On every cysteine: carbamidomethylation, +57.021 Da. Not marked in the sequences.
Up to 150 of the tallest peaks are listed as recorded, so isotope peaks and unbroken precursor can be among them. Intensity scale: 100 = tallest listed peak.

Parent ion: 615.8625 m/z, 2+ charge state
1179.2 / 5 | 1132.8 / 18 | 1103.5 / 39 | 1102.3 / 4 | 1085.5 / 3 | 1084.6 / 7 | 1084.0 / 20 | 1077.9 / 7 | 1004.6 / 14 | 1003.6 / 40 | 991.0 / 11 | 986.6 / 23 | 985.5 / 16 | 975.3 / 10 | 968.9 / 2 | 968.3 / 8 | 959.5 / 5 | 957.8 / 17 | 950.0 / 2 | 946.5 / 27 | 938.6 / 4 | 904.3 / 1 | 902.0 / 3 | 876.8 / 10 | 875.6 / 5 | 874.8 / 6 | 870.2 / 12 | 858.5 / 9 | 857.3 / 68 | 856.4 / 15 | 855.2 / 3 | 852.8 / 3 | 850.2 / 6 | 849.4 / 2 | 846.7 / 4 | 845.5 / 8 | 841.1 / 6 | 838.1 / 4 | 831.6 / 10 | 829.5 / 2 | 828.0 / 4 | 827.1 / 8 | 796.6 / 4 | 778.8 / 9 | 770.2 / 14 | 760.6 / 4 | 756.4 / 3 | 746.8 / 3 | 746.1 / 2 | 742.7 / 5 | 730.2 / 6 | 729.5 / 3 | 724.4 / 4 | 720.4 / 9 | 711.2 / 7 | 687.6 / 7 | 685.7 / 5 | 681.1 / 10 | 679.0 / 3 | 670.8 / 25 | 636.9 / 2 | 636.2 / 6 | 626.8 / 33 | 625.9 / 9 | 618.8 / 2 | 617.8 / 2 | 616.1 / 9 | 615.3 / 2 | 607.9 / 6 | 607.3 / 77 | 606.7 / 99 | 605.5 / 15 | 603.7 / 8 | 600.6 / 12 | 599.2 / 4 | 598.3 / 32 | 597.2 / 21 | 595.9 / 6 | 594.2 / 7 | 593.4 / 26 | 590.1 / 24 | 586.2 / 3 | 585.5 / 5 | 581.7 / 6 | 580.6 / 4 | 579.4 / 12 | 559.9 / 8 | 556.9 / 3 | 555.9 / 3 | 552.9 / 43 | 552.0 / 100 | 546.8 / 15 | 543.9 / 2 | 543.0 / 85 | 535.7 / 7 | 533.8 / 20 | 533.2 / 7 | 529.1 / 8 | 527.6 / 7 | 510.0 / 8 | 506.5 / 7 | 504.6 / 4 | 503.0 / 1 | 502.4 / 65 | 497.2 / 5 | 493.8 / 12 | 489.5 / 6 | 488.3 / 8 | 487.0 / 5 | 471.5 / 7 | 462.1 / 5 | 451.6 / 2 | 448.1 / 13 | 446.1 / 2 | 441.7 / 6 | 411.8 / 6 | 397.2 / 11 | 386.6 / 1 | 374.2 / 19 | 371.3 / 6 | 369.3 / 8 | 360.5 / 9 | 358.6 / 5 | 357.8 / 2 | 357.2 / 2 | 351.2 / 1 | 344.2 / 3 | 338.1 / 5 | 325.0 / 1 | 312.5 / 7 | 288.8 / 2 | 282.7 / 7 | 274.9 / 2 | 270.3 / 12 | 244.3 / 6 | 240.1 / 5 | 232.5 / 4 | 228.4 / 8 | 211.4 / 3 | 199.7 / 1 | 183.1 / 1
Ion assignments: 374.2 y3 +QVK | 845.5 y7 | 946.5 y8 +T | 1003.6 y9 +G | 502.4 y9++ | 552.0 y10++ +V | 857.3 b8 | 985.5 b9 +Q | 369.3 b4-NH3 | 724.4 b7-H2O | 543.0 b10++ or y10-H2O++ | 606.7 precursor-H2O++ | 846.7 y7 isotope | 1004.6 y9 isotope
Match: KVGTVTRDQVK (confident, 99%)
Monoisotopic mass: 1229.7092 Da; Mass error: +1.0 ppm; Bond coverage: 6 of 10; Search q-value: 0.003; Protein: Large ribosomal subunit protein uL11 (rplK, A0A2T5IJA7); Location: 96-106; Protein's organism: Trichococcus patagoniensis; Neutral mass: 1229.710 Da; Order not fixed by the main ion series: V5-D8, V10-K11

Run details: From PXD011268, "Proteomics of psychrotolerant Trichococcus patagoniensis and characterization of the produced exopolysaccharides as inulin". Species sampled: Trichococcus patagoniensis. The protease here was trypsin. Instrument: LTQ Orbitrap; fragmentation: CID. Expect fragment mass errors of up to 0.5 m/z.